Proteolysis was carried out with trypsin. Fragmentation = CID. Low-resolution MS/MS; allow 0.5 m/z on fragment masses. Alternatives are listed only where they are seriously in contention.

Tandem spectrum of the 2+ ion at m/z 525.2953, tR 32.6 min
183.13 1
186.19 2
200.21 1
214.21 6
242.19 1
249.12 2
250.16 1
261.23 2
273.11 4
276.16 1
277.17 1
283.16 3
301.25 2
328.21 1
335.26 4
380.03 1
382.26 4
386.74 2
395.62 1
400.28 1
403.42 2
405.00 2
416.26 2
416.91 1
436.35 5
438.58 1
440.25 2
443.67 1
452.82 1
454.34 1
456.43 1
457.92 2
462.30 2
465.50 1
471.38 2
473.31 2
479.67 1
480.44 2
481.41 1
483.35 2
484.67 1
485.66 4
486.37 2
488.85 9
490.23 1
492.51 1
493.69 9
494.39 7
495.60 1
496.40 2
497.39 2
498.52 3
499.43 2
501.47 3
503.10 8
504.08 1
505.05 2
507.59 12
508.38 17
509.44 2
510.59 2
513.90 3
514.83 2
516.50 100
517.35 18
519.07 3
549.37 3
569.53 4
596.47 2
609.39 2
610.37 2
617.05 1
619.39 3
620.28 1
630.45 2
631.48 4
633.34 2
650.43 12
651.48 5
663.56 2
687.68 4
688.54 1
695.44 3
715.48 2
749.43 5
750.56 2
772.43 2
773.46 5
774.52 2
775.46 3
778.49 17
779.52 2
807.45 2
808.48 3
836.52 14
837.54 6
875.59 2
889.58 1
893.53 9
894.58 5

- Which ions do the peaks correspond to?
  335.26  y3
436.35  y4
549.37  y5
650.43  y6
749.43  y7
836.52  y8
893.53  y9
214.21  b2
301.25  b3
283.16  b3-H2O
382.26  b4-H2O
273.11  a3
516.50  parent-H2O++
651.48  y6 M+1
750.56  y7 M+1
837.54  y8 M+1
894.58  y9 M+1

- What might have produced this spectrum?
  [Carbamidomethyl]-VGSVTLTSTK
Estimated confidence: 0.85
Other contenders: something else - 0.15

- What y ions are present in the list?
  y3, y4, y5, y6, y7, y8 and y9.

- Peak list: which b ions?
  b2 and b3.